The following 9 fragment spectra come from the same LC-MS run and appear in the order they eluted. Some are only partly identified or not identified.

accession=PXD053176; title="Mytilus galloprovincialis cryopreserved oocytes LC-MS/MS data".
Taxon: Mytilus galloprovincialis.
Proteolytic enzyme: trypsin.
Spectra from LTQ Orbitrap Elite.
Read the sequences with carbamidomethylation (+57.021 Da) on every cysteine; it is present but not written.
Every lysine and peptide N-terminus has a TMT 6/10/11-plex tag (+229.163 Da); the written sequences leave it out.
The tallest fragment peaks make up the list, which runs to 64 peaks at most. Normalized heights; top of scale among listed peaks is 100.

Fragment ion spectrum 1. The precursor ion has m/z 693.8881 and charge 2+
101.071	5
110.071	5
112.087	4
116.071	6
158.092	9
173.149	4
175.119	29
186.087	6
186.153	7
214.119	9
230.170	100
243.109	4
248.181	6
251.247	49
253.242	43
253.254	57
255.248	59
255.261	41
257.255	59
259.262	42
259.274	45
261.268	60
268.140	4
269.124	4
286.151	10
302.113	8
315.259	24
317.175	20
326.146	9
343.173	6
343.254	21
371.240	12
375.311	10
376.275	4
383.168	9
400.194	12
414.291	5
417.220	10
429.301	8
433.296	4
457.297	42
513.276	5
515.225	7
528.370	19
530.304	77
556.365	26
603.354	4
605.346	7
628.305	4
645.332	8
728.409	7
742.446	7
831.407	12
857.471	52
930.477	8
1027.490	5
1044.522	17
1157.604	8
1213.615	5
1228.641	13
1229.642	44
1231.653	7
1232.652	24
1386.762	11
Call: LNVWDIGGQR
Chance of being right: 99%
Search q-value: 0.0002
Explained peaks:
101.07: imm Q
112.09: imm R-NH3
158.09: y1-NH3
175.12: y1
230.17: intact tag
243.11: internal-GGQ
286.15: y2-NH3
315.26: a1
343.17: y3-NH3
343.25: b1
400.19: y4-NH3
417.22: y4
429.30: a2
457.30: b2
513.28: y5-NH3
515.23: internal-NVWD
528.37: a3
530.30: y5
556.37: b3
628.31: y6-NH3
645.33: y6
742.45: b4
831.41: y7
857.47: b5
930.48: y8
1027.49: y9-NH3
1044.52: y9
1386.76: precursor

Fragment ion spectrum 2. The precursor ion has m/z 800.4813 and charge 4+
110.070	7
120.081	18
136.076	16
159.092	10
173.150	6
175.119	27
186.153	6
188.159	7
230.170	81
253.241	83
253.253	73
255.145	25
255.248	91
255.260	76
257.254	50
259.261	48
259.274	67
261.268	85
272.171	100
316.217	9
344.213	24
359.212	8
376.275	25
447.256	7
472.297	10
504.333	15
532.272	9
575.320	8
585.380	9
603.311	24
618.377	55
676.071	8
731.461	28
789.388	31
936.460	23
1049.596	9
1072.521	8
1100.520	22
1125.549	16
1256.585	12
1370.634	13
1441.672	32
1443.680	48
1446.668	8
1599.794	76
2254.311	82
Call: ELIIGDRQTGKTAIAIDTIINQK
Chance of being right: 90%
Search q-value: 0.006
Explained peaks:
230.17: intact tag
359.21: b1
376.28: y1
472.30: b2
504.33: y2
585.38: b3
618.38: y3
676.07: b15^3+
731.46: y4
2254.31: b17
Probably mixed in: NMGAWFYVEPR [z=2] - y1 175.12, y2 272.17, b3 532.27, b4 603.31, b5 789.39, b6 936.46

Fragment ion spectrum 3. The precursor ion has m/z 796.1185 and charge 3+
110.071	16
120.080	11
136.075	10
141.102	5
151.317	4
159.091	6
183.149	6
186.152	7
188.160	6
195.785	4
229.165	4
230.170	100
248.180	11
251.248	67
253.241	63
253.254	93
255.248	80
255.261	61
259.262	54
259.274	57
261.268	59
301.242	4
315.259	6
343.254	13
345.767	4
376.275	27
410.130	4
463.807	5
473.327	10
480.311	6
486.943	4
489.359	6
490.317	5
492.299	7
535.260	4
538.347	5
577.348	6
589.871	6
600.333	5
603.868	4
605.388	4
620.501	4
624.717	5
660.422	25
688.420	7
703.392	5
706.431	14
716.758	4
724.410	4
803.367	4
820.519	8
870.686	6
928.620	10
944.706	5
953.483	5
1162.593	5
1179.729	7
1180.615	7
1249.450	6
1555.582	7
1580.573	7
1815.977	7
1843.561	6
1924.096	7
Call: IIKDFMVQGGDFSNK
Chance of being right: 90%
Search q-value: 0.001
Explained peaks:
120.08: imm F
230.17: intact tag
315.26: a1
343.25: b1
376.28: y1
490.32: y2
538.35: b5^2+
577.35: y3
603.87: b6^2+
724.41: y4
928.62: b4
953.48: y7
1162.59: y9-H2O
1180.62: y9

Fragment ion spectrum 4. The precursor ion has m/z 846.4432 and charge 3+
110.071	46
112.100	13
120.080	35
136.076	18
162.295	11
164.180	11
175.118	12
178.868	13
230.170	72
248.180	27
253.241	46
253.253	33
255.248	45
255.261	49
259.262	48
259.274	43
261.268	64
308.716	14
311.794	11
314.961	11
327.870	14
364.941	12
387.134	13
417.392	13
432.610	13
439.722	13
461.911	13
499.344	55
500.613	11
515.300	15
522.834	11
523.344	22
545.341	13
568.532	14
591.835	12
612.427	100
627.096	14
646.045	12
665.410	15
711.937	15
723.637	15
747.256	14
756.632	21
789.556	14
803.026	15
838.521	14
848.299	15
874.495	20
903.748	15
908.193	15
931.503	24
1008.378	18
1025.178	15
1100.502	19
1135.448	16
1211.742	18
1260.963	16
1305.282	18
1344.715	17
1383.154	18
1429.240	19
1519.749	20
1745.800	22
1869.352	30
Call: VVALPECFNSPYGTSYFK
Chance of being right: 75%
Explained peaks:
120.08: imm F
136.08: imm Y
230.17: intact tag
499.34: b3
523.34: y2
612.43: b4
838.52: b6
874.50: y5
931.50: y6

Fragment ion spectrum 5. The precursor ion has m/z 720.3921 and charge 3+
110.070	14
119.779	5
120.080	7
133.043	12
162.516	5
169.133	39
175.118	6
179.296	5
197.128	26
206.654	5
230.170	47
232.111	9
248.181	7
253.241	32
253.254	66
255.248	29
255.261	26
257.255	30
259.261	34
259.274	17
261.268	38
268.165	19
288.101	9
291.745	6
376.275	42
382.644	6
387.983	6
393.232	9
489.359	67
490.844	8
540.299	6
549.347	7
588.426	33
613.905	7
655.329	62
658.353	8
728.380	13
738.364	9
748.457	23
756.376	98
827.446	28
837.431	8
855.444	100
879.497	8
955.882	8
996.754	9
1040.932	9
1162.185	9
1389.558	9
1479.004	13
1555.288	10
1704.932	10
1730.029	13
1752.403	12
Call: YFDTVPVAASMCVLK
Chance of being right: 99%
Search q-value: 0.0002
Explained peaks:
120.08: imm F
133.04: imm C(cam)
169.13: internal-VP-CO
197.13: internal-VP
230.17: intact tag
268.17: internal-PVA
376.28: y1
393.23: b1
489.36: y2
540.30: b2
588.43: y3
655.33: b3
728.38: a4
738.36: b4-H2O
748.46: y4
756.38: b4
827.45: a5
837.43: b5-H2O
855.44: b5
879.50: y5

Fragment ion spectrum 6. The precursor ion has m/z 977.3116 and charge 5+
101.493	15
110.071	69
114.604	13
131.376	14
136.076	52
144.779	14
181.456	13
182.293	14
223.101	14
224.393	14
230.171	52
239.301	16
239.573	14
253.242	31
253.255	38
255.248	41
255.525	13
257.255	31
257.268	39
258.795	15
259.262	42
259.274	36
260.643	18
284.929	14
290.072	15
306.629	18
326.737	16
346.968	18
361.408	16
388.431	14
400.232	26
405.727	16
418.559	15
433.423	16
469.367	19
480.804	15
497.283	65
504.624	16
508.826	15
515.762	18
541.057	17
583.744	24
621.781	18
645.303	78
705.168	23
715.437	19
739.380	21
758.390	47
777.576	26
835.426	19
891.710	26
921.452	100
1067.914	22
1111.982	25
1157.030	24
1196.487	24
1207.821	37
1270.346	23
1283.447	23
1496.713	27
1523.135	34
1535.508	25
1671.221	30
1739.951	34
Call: EGNDLYHEMITSKVISLTDDTSKVSLVYGQMNEPPGAR
Chance of being right: 60%
Explained peaks:
110.07: imm H
136.08: imm Y
230.17: intact tag
400.23: y4
497.28: y5
645.30: b4
758.39: b5
921.45: b6

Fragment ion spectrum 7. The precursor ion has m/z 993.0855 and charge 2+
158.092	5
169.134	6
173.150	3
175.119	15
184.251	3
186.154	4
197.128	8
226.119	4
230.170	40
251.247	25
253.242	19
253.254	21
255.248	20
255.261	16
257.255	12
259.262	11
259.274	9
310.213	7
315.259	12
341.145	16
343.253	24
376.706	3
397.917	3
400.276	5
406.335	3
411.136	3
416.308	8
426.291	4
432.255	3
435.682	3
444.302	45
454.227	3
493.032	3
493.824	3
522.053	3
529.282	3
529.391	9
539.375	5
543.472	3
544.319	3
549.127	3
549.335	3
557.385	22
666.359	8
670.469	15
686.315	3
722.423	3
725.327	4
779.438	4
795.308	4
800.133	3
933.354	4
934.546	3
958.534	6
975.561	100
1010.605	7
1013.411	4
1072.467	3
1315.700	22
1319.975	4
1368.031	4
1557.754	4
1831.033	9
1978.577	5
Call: LTILPQDPVLFSGSLR
Chance of being right: 90%
Next best: ITIIPQDPVLFSGSLR (10%)
Explained peaks, taking the likeliest candidate:
158.09: y1-NH3
169.13: internal-PV-CO
175.12: y1
197.13: internal-PV
226.12: internal-PQ
230.17: intact tag
310.21: internal-PVL
315.26: a1
341.15: internal-PQD
343.25: b1
416.31: a2
426.29: b2-H2O
432.26: y4
444.30: b2
454.23: internal-LPQD
529.39: a3
539.38: b3-H2O
557.39: b3
666.36: y6
670.47: b4
779.44: y7
958.53: y9-NH3
975.56: y9
1010.61: b7
1315.70: y12

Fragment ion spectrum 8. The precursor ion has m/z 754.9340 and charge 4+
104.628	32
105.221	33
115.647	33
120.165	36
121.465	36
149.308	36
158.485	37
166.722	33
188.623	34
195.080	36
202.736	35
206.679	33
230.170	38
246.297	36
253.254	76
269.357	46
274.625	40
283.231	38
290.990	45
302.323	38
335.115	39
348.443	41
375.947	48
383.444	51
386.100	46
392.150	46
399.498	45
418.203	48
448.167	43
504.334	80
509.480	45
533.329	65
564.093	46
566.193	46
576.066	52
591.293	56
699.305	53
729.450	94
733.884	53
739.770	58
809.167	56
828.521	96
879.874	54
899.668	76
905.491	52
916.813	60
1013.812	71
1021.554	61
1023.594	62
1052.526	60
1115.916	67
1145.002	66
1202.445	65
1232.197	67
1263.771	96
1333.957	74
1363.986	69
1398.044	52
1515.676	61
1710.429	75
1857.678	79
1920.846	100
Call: FGVPVVVAVNSFATDTPAEVALVQK
Chance of being right: 60%
Explained peaks:
230.17: intact tag
504.33: y2
533.33: b3
729.45: b5
828.52: b6

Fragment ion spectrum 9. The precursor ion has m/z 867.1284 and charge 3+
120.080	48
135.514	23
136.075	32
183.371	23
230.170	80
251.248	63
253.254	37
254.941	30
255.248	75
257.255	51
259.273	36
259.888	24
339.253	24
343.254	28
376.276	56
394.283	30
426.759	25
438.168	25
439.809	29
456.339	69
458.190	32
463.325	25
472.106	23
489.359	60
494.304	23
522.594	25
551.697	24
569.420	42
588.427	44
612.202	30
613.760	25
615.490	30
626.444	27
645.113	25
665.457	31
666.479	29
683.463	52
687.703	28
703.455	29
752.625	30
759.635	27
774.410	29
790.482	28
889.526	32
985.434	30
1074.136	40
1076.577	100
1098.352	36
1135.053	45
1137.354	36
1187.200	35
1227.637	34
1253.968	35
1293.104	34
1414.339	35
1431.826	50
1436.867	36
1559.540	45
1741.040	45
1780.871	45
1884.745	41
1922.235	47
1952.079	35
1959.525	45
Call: LLLGGYDDFNCNVWDVLK
Chance of being right: 99%
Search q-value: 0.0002
Explained peaks:
120.08: imm F
136.08: imm Y
230.17: intact tag
343.25: b1
376.28: y1
456.34: b2
489.36: y2
569.42: b3
588.43: y3
626.44: b4
665.46: b5-H2O
683.46: b5
703.46: y4
889.53: y5
1076.58: b8